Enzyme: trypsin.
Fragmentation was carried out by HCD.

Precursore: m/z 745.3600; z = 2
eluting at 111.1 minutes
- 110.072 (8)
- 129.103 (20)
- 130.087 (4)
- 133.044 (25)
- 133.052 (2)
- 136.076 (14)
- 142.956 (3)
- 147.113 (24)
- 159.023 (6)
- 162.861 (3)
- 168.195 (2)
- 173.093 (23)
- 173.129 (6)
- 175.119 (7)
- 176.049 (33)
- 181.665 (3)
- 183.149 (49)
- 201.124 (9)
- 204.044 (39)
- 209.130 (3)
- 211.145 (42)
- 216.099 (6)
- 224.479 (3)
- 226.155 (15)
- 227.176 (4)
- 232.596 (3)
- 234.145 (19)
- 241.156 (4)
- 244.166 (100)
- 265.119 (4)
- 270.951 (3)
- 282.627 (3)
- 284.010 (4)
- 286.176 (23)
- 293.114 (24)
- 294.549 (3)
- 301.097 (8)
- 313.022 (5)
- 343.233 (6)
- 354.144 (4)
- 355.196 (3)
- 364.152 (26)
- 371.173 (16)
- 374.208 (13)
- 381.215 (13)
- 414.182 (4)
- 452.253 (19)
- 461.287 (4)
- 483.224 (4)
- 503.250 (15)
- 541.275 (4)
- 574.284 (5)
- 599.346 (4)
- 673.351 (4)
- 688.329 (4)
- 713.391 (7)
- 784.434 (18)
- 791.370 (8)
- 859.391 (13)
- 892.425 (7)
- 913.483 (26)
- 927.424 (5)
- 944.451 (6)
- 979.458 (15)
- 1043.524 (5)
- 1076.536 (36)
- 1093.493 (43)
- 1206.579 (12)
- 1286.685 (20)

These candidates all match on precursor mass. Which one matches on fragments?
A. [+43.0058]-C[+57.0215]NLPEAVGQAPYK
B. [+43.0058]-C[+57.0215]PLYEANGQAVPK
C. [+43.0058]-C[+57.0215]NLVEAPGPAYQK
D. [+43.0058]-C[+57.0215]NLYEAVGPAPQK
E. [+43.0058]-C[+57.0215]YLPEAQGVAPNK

Best fit: B

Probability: 0.99
Fragment annotation:
129.103: y1-H2O
130.087: y1-NH3
133.044: C(cam) immonium
136.076: Y immonium
147.113: y1
176.049: a1
204.044: b1
226.155: y2-H2O
244.166: y2
301.097: b2
343.233: y3
364.152: YEA internal
374.208: PLY internal
414.182: b3
503.250: PLYE internal
599.346: y6
688.329: PLYEAN internal
713.391: y7
784.434: y8
913.483: y9
1076.536: y10
1286.685: y12